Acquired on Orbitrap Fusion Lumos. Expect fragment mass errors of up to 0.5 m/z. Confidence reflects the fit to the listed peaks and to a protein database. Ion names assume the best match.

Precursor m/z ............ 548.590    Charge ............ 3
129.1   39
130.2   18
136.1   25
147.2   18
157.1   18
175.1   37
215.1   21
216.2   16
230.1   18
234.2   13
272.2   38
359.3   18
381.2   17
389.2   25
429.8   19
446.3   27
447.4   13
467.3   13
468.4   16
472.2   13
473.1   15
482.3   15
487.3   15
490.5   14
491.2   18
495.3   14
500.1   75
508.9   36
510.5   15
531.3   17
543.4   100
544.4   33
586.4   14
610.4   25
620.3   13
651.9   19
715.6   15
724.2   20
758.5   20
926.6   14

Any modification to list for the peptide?
Affirmative: phosphorylation on S7.

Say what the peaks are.
175.1 → y1+ +R
359.3 → y3+ +LA
446.3 → y4+ +S
543.4 → y5+ +P
272.2 → y5++
758.5 → y7+ +SQ
926.6 → y9+ +PA
157.1 → b2+ +VG
487.3 → b10++
620.3 → b7-H3PO4+
129.1 → a2+
544.4 → y5+ 13C

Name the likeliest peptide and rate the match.
VGGAEHS[+79.9663]PASQPSLAR
Certainty: near certain, 98%

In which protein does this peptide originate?
Lipase maturation factor 1 (Lmf1, Q3U3R4), residues 20 to 35.

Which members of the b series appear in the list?
b2 and b10.

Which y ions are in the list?
y1, y3, y4, y5, y7 and y9.

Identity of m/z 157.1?
m/z 157.1 = b2+; the first 2 residues (VG), charge 1+.